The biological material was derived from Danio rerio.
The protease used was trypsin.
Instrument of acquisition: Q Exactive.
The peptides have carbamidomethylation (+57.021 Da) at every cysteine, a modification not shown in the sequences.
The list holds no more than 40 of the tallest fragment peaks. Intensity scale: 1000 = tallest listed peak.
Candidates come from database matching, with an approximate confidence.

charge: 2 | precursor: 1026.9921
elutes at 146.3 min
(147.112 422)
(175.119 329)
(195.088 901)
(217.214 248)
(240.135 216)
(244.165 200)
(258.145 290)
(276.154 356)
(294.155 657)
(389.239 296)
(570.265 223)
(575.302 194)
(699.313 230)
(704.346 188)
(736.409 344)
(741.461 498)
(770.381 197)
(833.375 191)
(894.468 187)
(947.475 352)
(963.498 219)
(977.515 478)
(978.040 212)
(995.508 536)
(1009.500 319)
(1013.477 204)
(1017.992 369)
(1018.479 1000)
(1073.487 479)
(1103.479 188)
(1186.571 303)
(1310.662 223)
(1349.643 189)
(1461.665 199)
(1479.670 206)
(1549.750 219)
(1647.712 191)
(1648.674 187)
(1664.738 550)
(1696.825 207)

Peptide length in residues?
Number of residues: 17.

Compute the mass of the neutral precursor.
Evaluating 2 × (m/z − 1.00728) gives 2051.970 Da.

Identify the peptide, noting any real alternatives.
* QRDEQLTSDLYEADLEK [0.99]

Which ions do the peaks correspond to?
- parent-17^2, 1018.479
- b14, 1664.738
- b9, 1073.487
- y1, 147.112
- parent-18^2, 1017.992
- y2, 276.154
- b10, 1186.571
- y3, 389.239
- y2-18, 258.145
- b12-17, 1461.665
- b6, 770.381
- y5, 575.302
- b14-17, 1647.712
- b11, 1349.643
- y6, 704.346
Probable co-eluting peptide: GHVFEESQVM(ox)GTPM(ox)FVVK (2+, m/z 1027.49): b2 195.088, b3 294.155, b5 570.265, b6 699.313, y6 736.409